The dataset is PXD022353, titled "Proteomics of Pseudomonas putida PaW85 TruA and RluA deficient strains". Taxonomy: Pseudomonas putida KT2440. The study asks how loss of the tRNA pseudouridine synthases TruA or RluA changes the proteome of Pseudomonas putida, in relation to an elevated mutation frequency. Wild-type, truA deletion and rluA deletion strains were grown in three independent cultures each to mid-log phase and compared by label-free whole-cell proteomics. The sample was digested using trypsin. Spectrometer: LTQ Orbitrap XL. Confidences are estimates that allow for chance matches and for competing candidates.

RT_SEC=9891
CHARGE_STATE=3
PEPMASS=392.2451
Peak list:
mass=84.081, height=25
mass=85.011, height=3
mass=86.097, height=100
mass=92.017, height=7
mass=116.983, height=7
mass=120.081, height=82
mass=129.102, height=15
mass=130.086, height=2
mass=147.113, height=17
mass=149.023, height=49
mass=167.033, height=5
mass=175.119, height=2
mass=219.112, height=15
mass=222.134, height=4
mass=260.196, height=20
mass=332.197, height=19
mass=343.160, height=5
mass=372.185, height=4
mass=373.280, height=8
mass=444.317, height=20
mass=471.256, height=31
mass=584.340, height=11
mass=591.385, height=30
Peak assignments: 147.11 -> y1 | 260.20 -> y2 | 373.28 -> y3 | 444.32 -> y4 | 591.39 -> y5 | 372.19 -> b3 | 471.26 -> b4 | 584.34 -> b5 | 129.10 -> y1-H2O | 130.09 -> y1-NH3 | 120.08 -> b2-H2O^2+ | 219.11 -> internal FA | 332.20 -> internal IFA | 343.16 -> internal QDV | 84.08 -> K-NH3 immonium | 86.10 -> L/I immonium
Assignment: KQDVIFALLK, probability 99%
Molecular formula: C56H95N13O14 | Precursor mass error: +1.1 ppm | Matched intensity: 84% | Source protein: Transcription termination factor Rho (rho, Q88CG7)